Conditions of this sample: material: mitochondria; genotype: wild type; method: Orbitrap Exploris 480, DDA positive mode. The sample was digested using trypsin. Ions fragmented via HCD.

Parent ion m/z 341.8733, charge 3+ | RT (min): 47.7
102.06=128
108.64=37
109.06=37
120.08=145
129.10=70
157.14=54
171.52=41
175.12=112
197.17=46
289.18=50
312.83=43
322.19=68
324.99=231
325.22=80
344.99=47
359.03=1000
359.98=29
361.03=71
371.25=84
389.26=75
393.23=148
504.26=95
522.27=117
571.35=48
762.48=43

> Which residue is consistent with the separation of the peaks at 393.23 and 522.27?
Here the gap is 129.04, a match for glutamate (E) with its residue mass of 129.04.

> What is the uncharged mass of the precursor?
1022.598 Da = 3 × (m/z − 1.00728).

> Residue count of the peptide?
Its length is 8 residues.

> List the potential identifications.
KFLIEAFR
Probability correct: 0.99
Not ruled out: none in contention

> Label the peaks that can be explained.
393.23 y3
120.08 Imm-F
102.06 Imm-E
522.27 y4
175.12 y1
504.26 y4-18
371.25 b3-18
389.26 b3
322.19 y2

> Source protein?
Small ribosomal subunit protein mS26 (PET123, P17558), residues 105 to 112.

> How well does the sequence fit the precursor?
Against the calculated m/z of 341.8710, the error is +6.6 ppm.

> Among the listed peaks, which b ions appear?
b3.